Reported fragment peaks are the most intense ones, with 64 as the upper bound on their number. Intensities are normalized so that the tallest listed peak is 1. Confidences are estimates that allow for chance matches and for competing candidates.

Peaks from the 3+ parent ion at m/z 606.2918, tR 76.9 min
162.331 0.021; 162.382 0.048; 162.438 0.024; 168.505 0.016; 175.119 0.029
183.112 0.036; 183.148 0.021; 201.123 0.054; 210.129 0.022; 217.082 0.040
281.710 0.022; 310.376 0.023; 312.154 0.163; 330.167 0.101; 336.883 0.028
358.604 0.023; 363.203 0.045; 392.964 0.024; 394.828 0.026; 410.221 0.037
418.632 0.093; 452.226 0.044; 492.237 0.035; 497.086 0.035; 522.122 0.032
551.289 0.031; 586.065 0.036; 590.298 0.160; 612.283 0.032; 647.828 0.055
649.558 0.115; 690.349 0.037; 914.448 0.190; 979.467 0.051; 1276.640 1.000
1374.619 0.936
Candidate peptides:
* ISELPPVS(+79.97)PEHVGGYR [99%]
Formula: C78H122N21O27P
Precursor mass error: -1.2 ppm
Cleavages seen: 7 of 15
Protein match: Calcium-binding mitochondrial carrier protein Aralar1-like (LOC113050962, A0A6P6KDY6)
Neutral mass: 1815.854 Da
Order taken from the database: I1-S2, P5-S8, P9-H11, G13-Y15
Fragment annotation: 175.119 is y1, 452.226 is y4, 551.289 is y5, 914.448 is y8, 1374.619 is y12, 201.123 is b2, 330.167 is b3, 492.237 is y9-98^2, 590.298 is y11-98^2, 1276.640 is y12-98, 183.112 is b2-18, 312.154 is b3-18, 217.082 is int SE

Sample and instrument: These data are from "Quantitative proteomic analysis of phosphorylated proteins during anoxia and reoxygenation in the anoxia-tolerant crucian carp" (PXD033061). The origin of the sample is Carassius carassius. Experimental condition: material: brain; extract: phosphopeptides (TiO2 enrichment). The proteins were cleaved with trypsin. Data were collected on Q Exactive.